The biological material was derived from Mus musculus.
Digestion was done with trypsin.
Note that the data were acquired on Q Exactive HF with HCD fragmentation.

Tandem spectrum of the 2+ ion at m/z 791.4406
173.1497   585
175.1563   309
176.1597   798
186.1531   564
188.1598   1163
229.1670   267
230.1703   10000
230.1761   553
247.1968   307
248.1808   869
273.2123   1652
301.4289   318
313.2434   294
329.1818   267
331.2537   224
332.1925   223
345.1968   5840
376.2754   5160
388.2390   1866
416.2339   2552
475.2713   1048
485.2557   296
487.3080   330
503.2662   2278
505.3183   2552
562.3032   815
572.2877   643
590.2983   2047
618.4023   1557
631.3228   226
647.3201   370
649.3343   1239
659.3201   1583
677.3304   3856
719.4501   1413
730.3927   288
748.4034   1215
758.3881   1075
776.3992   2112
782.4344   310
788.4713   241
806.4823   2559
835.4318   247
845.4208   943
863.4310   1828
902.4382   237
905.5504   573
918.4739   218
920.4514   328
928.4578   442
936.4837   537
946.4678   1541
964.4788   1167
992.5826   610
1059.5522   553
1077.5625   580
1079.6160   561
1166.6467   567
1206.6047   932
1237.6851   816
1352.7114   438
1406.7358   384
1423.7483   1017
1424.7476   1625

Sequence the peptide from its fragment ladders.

The precursor sits at m/z 791.4406 with charge 2+, so the neutral mass is 1580.867 Da.

y ions in order from the C-terminus, measured from water plus a proton (19.018):
y1 376.2754: +357.2576 = K(+229.16)
y2 505.3183: +129.0429 = E
y3 618.4023: +113.0840 = L/I
y4 719.4501: +101.0478 = T
y5 806.4823: +87.0322 = S
y6 905.5504: +99.0681 = V
y7 992.5826: +87.0322 = S
y8 1079.6160: +87.0334 = S
y9 1166.6467: +87.0307 = S
y10 1237.6851: +71.0384 = A
Last y ion to whole peptide (MH+): 344.19 = D with the terminal +229.16

Starting from a proton (1.007), the b series reads from the N-terminus:
b1 345.1968: +344.1895 = D with the terminal +229.16
b2 416.2339: +71.0371 = A
b3 503.2662: +87.0323 = S
b4 590.2983: +87.0321 = S
b5 677.3304: +87.0321 = S
b6 776.3992: +99.0688 = V
b7 863.4310: +87.0318 = S
b8 964.4788: +101.0478 = T
b9 1077.5625: +113.0837 = L/I
b10 1206.6047: +129.0422 = E
From the final b ion to the whole peptide (MH+ minus water): 357.26 = K(+229.16)

The matching sequence is [+229.1629]-DASSSVSTLEK[+229.1629], which has a calculated mass of 1580.866 Da. The mass differences alone cannot distinguish L from I.

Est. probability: 0.99
What each peak is: y1 376.28 | y2 505.32 | y3 618.40 | y4 719.45 | y5 806.48 | y6 905.55 | y7 992.58 | y8 1079.62 | y9 1166.65 | y10 1237.69 | b1 345.20 | b2 416.23 | b3 503.27 | b4 590.30 | b5 677.33 | b6 776.40 | b7 863.43 | b8 964.48 | b9 1077.56 | b10 1206.60 | y2-H2O 487.31 | y5-H2O 788.47 | b3-H2O 485.26 | b4-H2O 572.29 | b5-H2O 659.32 | b6-H2O 758.39 | b7-H2O 845.42 | b8-H2O 946.47 | b9-H2O 1059.55 | a2 388.24 | a3 475.27 | a4 562.30 | a5 649.33 | a6 748.40 | a7 835.43 | a8 936.48 | precursor-H2O²⁺ 782.43 | tag ion 230.17